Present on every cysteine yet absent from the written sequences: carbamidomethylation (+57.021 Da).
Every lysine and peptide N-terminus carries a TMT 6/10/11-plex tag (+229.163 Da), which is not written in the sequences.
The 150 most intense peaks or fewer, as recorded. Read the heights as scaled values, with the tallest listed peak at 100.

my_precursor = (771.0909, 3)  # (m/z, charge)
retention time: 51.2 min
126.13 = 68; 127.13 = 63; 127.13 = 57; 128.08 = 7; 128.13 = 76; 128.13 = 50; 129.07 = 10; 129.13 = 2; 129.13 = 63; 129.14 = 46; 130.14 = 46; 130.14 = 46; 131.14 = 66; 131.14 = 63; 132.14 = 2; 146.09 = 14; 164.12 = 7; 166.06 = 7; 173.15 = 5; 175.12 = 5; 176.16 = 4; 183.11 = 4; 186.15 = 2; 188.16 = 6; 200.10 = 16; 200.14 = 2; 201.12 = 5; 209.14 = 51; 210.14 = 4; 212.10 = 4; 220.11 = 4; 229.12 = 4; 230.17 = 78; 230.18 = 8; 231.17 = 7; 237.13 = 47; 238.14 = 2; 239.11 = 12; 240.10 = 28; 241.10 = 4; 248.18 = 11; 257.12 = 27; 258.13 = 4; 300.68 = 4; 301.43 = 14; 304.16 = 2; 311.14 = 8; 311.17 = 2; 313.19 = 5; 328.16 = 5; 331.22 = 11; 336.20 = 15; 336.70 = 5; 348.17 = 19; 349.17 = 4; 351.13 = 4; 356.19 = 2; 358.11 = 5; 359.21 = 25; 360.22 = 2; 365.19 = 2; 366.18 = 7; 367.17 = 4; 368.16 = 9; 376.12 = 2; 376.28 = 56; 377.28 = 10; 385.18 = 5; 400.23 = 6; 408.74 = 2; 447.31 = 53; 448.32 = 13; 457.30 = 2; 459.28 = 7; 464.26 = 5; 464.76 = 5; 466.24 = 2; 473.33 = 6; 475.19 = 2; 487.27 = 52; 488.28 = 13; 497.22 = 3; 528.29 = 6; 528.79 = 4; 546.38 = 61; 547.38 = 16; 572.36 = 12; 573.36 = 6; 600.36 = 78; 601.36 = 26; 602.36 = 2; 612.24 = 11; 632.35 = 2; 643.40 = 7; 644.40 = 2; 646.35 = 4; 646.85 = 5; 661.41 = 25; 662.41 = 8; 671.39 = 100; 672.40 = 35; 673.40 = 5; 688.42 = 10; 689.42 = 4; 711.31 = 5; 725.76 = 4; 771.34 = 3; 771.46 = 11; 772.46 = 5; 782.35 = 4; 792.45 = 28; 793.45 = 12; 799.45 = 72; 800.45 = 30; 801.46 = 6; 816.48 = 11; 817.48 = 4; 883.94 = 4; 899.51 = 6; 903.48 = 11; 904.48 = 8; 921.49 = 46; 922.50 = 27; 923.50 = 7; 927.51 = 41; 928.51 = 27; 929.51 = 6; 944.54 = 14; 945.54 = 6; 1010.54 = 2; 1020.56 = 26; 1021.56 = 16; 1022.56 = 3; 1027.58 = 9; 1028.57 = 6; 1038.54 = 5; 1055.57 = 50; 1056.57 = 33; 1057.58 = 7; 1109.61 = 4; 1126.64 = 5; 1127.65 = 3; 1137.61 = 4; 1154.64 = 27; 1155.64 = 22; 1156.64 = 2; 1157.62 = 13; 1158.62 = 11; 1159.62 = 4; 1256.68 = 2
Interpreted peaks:
tag reporter: 126.13
tag reporter: 127.13
tag reporter: 127.13
tag reporter: 128.13
tag reporter: 128.13
tag reporter: 129.13
tag reporter: 129.13
tag reporter: 129.14
tag reporter: 130.14
tag reporter: 130.14
tag reporter: 131.14
tag reporter: 131.14
tag reporter 13C: 132.14
AQ internal: 200.10
VE-28 internal: 201.12
VH-28 internal: 209.14
VH-28 internal 13C: 210.14
VE internal: 229.12
intact tag: 230.17
intact tag 13C: 231.17
VH internal: 237.13
VH internal 13C: 238.14
QQ internal: 257.12
QQ internal 13C: 258.13
QLA internal: 313.19
AQQ internal: 328.16
a1: 331.22
VHV internal: 336.20
HVE-18 internal: 348.17
HVE-18 internal 13C: 349.17
QQV internal: 356.19
EMD-18 internal: 358.11
b1: 359.21
b1 13C: 360.22
QVH internal: 365.19
HVE internal: 366.18
EMD internal: 376.12
y1: 376.28
y1 13C: 377.28
QQQ internal: 385.18
y2: 447.31
y2 13C: 448.32
a2: 459.28
QVHV internal: 464.26
VEMD internal: 475.19
b2: 487.27
b2 13C: 488.28
HVEM internal: 497.22
y3: 546.38
y3 13C: 547.38
a3: 572.36
a3 13C: 573.36
b3: 600.36
b3 13C: 601.36
b3 13C2: 602.36
y4-18: 643.40
y4-18 13C: 644.40
b9^2: 646.35
b9^2 13C: 646.85
y4: 661.41
y4 13C: 662.41
b4: 671.39
b4 13C: 672.40
b4 13C2: 673.40
a5: 771.46
a5 13C: 772.46
y5: 792.45
y5 13C: 793.45
b5: 799.45
b5 13C: 800.45
b5 13C2: 801.46
a6: 899.51
y6-18: 903.48
y6-18 13C: 904.48
y6: 921.49
y6 13C: 922.50
y6 13C2: 923.50
b6: 927.51
b6 13C: 928.51
b6 13C2: 929.51
y7: 1020.56
y7 13C: 1021.56
y7 13C2: 1022.56
a7: 1027.58
a7 13C: 1028.57
b7-17: 1038.54
b7: 1055.57
b7 13C: 1056.57
b7 13C2: 1057.58
a8: 1126.64
b8-17: 1137.61
b8: 1154.64
b8 13C: 1155.64
b8 13C2: 1156.64
y8: 1157.62
y8 13C: 1158.62
y8 13C2: 1159.62
y9: 1256.68
First choice: EQLAQQQVHVEMDVAK
Chance of being right: 99%
Alternatives: -
Elemental formula: C94[13C]8H169N25[15N]2O31S
Monoisotopic mass: 2310.2408 Da
Precursor mass error: +4.4 ppm
Share of listed intensity explained: 87%
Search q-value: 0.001
Protein's organism: Mus musculus
Neutral mass: 2310.251 Da

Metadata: Species sampled: Mus musculus. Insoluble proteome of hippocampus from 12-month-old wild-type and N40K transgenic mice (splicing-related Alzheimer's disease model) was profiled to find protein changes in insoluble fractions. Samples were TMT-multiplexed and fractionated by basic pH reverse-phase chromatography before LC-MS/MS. The protein sample was treated with trypsin for digestion. MS/MS on Q Exactive HF, fragmentation by HCD.